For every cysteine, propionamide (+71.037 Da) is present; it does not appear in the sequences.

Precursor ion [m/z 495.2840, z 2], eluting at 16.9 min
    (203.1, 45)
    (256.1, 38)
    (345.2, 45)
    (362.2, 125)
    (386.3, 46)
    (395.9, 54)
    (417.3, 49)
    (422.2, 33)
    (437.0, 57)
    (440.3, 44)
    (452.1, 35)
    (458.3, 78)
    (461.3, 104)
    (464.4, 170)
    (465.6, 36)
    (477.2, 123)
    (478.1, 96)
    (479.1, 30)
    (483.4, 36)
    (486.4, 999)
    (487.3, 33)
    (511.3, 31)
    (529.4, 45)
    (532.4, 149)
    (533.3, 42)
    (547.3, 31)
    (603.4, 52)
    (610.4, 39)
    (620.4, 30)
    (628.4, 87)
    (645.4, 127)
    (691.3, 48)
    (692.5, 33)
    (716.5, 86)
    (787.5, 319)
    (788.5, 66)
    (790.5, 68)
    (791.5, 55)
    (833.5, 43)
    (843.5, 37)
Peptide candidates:
#1 TTAALAVSQK - 0.99
Modified residues: none
Molecular formula: C42H76N12O15
Error: -1.9 ppm
Share of listed intensity explained: 67%
Backbone bonds with an ion: 7 of 9
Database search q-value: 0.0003
Stretches of unproven order: S8-Q9
Matched peaks:
    (203.1, 45) [b2]
    (256.1, 38) [b3-H2O]
    (345.2, 45) [?]
    (362.2, 125) [y3]
    (386.3, 46) [?]
    (395.9, 54) [?]
    (417.3, 49) [?]
    (422.2, 33) [?]
    (437.0, 57) [?]
    (440.3, 44) [b5-H2O]
    (452.1, 35) [?]
    (458.3, 78) [b5]
    (461.3, 104) [y4]
    (464.4, 170) [?]
    (465.6, 36) [?]
    (477.2, 123) [?]
    (478.1, 96) [?]
    (479.1, 30) [?]
    (483.4, 36) [?]
    (486.4, 999) [parent-H2O(2+)]
    (487.3, 33) [?]
    (511.3, 31) [b6-H2O]
    (529.4, 45) [b6]
    (532.4, 149) [y5]
    (533.3, 42) [y5 iso1]
    (547.3, 31) [?]
    (603.4, 52) [?]
    (610.4, 39) [b7-H2O]
    (620.4, 30) [?]
    (628.4, 87) [b7]
    (645.4, 127) [y6]
    (691.3, 48) [?]
    (692.5, 33) [?]
    (716.5, 86) [y7]
    (787.5, 319) [y8]
    (788.5, 66) [y8 iso1]
    (790.5, 68) [?]
    (791.5, 55) [?]
    (833.5, 43) [?]
    (843.5, 37) [b9]

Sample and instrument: Recorded for this sample: run type: fraction series; organism: Methanosaeta and Candidatus Velamenicoccus archaeovorus (enrichment culture); material: cells; medium: methanogenic medium with limonene as carbon source; fraction: gel slice 02. The proteins were cleaved with trypsin. The peptide ions were fragmented by CID; the mass spectrometer was LTQ Orbitrap Velos. Fragment m/z values are accurate only to about 0.5.